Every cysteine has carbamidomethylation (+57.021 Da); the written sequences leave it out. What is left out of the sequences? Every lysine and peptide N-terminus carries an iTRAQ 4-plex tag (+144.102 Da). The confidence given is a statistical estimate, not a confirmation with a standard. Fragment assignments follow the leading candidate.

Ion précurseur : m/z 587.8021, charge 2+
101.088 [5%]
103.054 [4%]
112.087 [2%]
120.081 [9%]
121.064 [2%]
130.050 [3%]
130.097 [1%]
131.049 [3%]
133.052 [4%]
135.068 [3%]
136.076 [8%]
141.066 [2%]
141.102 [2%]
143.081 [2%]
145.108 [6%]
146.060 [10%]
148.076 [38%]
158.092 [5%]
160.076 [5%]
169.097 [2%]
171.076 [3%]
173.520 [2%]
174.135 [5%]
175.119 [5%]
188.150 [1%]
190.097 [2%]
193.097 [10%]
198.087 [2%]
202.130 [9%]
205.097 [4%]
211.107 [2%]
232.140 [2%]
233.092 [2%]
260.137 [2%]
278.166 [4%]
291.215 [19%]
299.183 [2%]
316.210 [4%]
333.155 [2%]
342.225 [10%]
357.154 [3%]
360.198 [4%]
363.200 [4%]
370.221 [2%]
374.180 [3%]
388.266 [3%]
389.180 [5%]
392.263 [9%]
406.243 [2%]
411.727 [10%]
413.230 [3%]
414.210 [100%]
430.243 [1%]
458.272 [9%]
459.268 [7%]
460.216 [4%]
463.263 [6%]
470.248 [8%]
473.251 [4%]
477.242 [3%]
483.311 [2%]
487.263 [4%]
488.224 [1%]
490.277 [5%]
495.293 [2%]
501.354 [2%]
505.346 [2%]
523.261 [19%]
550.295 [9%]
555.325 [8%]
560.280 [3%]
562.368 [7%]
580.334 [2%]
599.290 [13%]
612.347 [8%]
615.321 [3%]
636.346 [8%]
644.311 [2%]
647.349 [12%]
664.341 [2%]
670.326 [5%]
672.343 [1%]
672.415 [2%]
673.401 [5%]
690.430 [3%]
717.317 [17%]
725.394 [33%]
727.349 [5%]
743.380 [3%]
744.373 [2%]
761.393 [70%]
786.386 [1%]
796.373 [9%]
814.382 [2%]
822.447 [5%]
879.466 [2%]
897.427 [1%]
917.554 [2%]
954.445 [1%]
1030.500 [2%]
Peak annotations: b3 at 414.210; y7 at 761.393; F immonium at 120.081; b1 at 202.130; cleaved tag at 145.108; y1 at 175.119; a1 at 174.135; y4 at 490.277; y1-NH3 at 158.092; y4-NH3 at 473.251; y5-NH3 at 560.280; y7-H2O at 743.380; y7-NH3 at 744.373; y6 at 664.341; R-NH3 immonium at 112.087; b2 at 299.183
Candidate sequences: {"GPDPSSPAFR": "99%"}
Mods: only the fixed ones; Formula: C49[13C]3H79N14[15N]O16; Matched intensity: 34%; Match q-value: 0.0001; Protein: Thrombospondin-1 (THBS1, P07996); Precursor neutral mass: 1173.590 Da

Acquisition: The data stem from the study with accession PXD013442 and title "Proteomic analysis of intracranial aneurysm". The sample analysed here came from Homo sapiens. The sample: material: brain vessel tissue; groups in itraq mix: control and three intracranial aneurysm subgroups (pooled). Digested with trypsin. Instrument: LTQ Orbitrap; fragmentation: HCD.